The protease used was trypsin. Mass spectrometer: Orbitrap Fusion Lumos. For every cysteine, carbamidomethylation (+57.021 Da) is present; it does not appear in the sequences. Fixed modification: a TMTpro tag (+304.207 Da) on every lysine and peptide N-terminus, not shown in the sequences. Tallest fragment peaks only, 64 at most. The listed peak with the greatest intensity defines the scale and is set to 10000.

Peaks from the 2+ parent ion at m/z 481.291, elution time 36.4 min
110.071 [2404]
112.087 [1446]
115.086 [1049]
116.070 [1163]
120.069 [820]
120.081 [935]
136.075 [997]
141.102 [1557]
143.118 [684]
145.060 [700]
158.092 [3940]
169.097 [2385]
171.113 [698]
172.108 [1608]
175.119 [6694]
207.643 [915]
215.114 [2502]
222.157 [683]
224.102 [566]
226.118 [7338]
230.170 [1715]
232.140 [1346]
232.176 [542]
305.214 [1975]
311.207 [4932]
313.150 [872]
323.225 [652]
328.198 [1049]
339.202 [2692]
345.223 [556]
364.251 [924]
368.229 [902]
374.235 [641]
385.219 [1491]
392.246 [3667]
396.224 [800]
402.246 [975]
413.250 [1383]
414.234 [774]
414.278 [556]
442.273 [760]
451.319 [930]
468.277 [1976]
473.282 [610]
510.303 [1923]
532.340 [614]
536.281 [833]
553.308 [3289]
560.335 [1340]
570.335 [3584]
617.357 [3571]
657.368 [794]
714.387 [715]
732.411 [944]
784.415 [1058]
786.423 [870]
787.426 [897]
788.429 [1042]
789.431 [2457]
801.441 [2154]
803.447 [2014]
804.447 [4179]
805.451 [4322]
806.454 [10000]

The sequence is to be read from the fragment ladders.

The precursor at m/z 481.291 with charge 2+ has a neutral mass of 960.567 Da.

y series, C-terminal residue first, counted from water plus a proton (19.018):
y1 175.119: +156.101 = R
y2 232.140: +57.021 = G
y3 345.223: +113.083 = L/I
y4 402.246: +57.023 = G
y5 473.282: +71.036 = A
y6 570.335: +97.053 = P
Step from the final y ion to the whole peptide (MH+): 391.24 = S with the terminal +304.21

b ions, from the N-terminus, starting at a proton (1.007):
b1 392.246: +391.239 = S with the terminal +304.21
b3 560.335: +168.089 = a mass that would fit A + P
b4 617.357: +57.022 = G
From the final b ion to the whole peptide (MH+ minus water): 326.21 = a stretch that the mass alone does not identify

So the match is SPAGLGR, and its mass works out to 960.568 Da. These steps cannot tell L from I.

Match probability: 0.99
Explained peaks:
ion	m/z
imm. R-NH3	112.087
y_1-NH3	158.092
y_1	175.119
y_2-NH3	215.114
PAG internal	226.118
y_2	232.140
intact tag	305.214
y_3-NH3	328.198
PAGL internal	339.202
y_3	345.223
a_1	364.251
y_4-NH3	385.219
b_1	392.246
PAGLG internal	396.224
y_4	402.246
y_5	473.282
a_3	532.340
y_6-NH3	553.308
b_3	560.335
y_6	570.335
b_4	617.357